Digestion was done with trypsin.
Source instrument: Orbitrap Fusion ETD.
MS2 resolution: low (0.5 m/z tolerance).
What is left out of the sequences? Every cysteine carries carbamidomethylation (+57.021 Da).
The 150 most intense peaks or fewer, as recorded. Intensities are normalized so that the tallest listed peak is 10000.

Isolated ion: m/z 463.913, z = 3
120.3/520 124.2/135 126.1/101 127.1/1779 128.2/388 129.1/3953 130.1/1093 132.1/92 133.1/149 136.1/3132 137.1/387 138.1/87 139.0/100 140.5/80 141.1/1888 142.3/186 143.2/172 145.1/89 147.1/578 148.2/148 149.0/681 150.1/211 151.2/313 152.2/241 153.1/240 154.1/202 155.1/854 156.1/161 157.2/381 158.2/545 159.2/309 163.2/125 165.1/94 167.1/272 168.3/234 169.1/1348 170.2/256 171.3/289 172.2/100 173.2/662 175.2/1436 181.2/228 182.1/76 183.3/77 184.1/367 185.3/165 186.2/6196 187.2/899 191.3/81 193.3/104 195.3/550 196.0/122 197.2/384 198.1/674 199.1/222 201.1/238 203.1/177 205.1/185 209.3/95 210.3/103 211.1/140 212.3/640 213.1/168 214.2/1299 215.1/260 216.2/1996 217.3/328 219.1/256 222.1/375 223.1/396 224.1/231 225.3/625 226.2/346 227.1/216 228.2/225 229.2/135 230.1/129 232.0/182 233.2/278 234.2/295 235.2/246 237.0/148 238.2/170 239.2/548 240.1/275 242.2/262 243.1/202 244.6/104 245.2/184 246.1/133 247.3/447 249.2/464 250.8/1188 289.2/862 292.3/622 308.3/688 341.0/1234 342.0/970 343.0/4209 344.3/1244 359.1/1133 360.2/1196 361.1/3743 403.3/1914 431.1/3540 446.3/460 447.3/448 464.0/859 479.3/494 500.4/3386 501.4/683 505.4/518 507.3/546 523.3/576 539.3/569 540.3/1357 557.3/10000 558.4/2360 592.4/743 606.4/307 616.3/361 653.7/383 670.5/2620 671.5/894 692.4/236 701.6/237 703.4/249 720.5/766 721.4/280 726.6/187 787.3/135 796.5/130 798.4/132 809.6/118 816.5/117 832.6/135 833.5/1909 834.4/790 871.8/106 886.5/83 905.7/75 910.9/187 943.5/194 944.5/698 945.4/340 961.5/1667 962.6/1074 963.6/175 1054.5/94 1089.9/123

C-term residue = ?
R (arginine).

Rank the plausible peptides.
NVSKQYLGPNNR (confidence 0.99)

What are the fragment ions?
557.3: y5+ or b5+
186.2: a2+
361.1: b6++
500.4: y4+
136.1: Y immonium
670.5: y6+
403.3: y3+
833.5: y7+ or b7+
961.5: y8+
175.2: y1+
540.3: b5-NH3+ or y5-NH3+
214.2: b2+
250.8: y4++
962.6: y8+ 13C
671.5: y6+ 13C
289.2: y2+
720.5: b6+
501.4: y4+ 13C
197.2: b2-NH3+
157.2: y1-H2O+
721.4: b6+ 13C

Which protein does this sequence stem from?
chitinase (NU08_0560, A0A444W5N3, Flavobacterium anhuiense), residues 219 to 230 (not unique: other genes encoding it, 2).

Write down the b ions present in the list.
b2 and b6.

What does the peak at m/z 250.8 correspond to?
The peak at m/z 250.8 is y4++: the last 4 residues (PNNR), charge 2+.